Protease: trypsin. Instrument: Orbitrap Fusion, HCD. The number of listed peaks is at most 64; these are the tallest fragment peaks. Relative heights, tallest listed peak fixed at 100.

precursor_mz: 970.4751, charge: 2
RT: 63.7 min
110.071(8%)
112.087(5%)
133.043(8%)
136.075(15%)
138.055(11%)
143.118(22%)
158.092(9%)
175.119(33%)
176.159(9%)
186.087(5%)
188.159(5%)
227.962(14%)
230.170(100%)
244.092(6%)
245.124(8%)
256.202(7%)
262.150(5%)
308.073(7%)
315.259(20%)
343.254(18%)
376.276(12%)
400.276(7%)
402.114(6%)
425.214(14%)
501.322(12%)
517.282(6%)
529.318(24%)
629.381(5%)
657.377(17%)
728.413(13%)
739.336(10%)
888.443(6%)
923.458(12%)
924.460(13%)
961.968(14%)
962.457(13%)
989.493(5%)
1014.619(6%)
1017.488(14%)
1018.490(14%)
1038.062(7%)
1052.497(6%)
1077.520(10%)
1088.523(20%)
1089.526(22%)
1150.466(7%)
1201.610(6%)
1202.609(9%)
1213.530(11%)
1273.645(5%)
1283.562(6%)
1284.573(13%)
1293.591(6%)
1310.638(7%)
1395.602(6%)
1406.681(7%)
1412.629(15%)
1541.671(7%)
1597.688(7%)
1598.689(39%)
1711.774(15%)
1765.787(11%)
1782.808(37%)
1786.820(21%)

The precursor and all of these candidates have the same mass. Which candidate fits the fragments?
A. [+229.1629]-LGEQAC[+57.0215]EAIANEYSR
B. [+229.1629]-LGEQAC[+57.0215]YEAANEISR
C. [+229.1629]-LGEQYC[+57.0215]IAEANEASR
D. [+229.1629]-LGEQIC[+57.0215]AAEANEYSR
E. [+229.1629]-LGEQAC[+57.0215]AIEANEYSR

Candidate A. A count of matched b and y ions gives 17 for A, 11 for B, 8 for C, 11 for D and 14 for E.

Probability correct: 99%
Fragment assignments: 112.09 imm R-NH3 | 133.04 imm C(cam) | 136.08 imm Y | 158.09 y1-NH3+ | 175.12 y1+ | 230.17 whole tag | 245.12 y2-NH3+ | 262.15 y2+ | 315.26 a1+ | 343.25 b1+ | 400.28 b2+ | 425.21 y3+ | 501.32 a3+ | 529.32 b3+ | 629.38 a4+ | 657.38 b4+ | 728.41 b5+ | 739.34 y6+ | 888.44 b6+ | 923.46 y8+ | 924.46 y8+ 13C | 989.49 a7+ | 1017.49 b7+ | 1018.49 b7+ 13C | 1052.50 y9+ | 1088.52 b8+ | 1089.53 b8+ 13C | 1201.61 b9+ | 1202.61 b9+ 13C | 1283.56 y11+ | 1597.69 y14+